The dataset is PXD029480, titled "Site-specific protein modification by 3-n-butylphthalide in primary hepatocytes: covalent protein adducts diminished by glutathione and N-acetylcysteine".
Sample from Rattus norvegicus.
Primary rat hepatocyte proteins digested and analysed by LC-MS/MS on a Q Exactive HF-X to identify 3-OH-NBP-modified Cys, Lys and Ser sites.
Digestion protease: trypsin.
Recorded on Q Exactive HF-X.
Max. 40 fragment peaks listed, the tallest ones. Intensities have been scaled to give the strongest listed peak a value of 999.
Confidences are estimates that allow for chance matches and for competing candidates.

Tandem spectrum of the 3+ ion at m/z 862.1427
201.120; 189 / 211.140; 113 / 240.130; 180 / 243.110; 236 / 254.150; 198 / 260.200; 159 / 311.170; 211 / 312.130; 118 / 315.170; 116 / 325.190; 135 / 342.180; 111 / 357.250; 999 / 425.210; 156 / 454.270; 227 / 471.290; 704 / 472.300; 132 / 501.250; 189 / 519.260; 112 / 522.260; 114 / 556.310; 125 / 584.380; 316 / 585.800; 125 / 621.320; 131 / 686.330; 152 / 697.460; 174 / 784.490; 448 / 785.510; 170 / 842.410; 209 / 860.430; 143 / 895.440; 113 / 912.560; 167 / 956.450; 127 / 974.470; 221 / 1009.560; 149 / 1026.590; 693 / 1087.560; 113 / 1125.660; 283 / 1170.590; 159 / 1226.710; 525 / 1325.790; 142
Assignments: b3-H2O = 240.130, int(NQ) = 243.110, y2 = 260.200, b4 = 315.170, int(LNP) = 325.190, int(VNQ) = 342.180, y3 = 357.250, y4-NH3 = 454.270, y4 = 471.290, b6-H2O = 501.250, b6 = 519.260, y5 = 584.380, b9-H2O = 686.330, y6 = 697.460, y7 = 784.490, b11-H2O = 842.410, b11 = 860.430, y8 = 912.560, b13-H2O = 956.450, b13 = 974.470, y9-NH3 = 1009.560, y9 = 1026.590, b14 = 1087.560, y10 = 1125.660, b15-H2O = 1170.590, y11 = 1226.710, y12 = 1325.790
Candidate sequences:
#1 GSLGGFGGAGVGGITAVTVNQSLLNPLK (99%)
PTMs: none | Calculated mass: 2583.4021 Da | Precursor error: +1.6 ppm | Matched intensity: 79% | Bond coverage: 16 of 27 | Protein's organism: Rattus norvegicus | Observed mass: 2583.406 Da | Order not shown by the fragments: G1-G4, G5-F6, G7-V11, T15-A16, L27-K28